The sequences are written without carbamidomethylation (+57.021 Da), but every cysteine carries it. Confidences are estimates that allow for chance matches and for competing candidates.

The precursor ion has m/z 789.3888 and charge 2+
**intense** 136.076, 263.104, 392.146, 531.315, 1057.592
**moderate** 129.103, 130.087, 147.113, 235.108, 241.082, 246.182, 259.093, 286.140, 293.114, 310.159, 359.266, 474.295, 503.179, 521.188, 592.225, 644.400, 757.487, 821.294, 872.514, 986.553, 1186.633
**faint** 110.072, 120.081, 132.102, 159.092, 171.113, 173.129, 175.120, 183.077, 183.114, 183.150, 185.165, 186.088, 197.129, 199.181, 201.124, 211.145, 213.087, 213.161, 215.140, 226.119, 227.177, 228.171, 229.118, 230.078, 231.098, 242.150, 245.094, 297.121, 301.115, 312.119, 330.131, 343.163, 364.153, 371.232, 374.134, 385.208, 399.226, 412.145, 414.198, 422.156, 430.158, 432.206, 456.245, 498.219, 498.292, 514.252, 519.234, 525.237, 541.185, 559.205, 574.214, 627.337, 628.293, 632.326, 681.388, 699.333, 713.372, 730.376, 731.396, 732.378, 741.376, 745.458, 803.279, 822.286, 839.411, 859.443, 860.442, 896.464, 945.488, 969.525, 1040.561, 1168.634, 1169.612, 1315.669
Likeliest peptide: (fo)-AYEEANDLLGDIVK (high)
Modifications: formylation on the N-terminus
Formula: C69H108N16O26
Error: +0.6 ppm
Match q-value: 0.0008
From protein: Pyruvate carboxylase (SMACR_05967, A0A8S8ZUM7)
Taxon: Sordaria macrospora
Measured neutral mass: 1576.763 Da
Ion assignments:
136.076 → imm(Y)
263.104 → b2
392.146 → b3
531.315 → y5
1057.592 → y10
521.188 → b4
986.553 → y9
259.093 → internal EE
644.400 → y6
293.114 → internal YE
147.113 → y1
1186.633 → y11
235.108 → a2
246.182 → y2
757.487 → y7
872.514 → y8
359.266 → y3
286.140 → internal LGD
592.225 → b5
503.179 → b4-18
130.087 → y1-17
474.295 → y4
129.103 → y1-18
241.082 → internal EE-18
821.294 → b7
385.208 → internal GDIV
343.163 → internal NDL
399.226 → internal DLLG
1169.612 → y11-17
1040.561 → y10-17
430.158 → internal EAND
803.279 → b7-18
422.156 → internal YEE
229.118 → internal DL
969.525 → y9-17
574.214 → b5-18
1315.669 → y12
231.098 → internal EE-28
301.115 → internal AND
245.094 → b2-18
201.124 → internal DL-28
199.181 → internal LL-28
364.153 → a3
185.165 → internal IV-28
227.177 → internal LL
213.161 → internal IV
374.134 → b3-18
330.131 → internal EEA
228.171 → y2-18
1168.634 → y11-18
414.198 → internal ANDL
230.078 → internal ND
456.245 → internal NDLL
186.088 → internal AN
312.119 → internal EEA-18
171.113 → internal LG

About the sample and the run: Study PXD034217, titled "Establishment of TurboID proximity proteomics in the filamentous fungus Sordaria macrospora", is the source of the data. This sample is of Sordaria macrospora origin. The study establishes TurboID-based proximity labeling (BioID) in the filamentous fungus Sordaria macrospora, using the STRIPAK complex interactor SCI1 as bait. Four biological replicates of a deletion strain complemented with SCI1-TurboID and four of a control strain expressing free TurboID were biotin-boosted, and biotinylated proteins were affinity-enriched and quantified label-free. Recorded for this sample: material: mycelium; medium: Sordaria Westergaard's medium with 50 nM biotin and 40 mg/L arginine; time: 4 days growth; treatment: biotin boost 10 µM, 30 min; extract: biotin affinity purification (Strep-Tactin). Proteolysis: trypsin. Spectrometer: Q Exactive HF. Note that fragments of known charge are reported as if singly charged.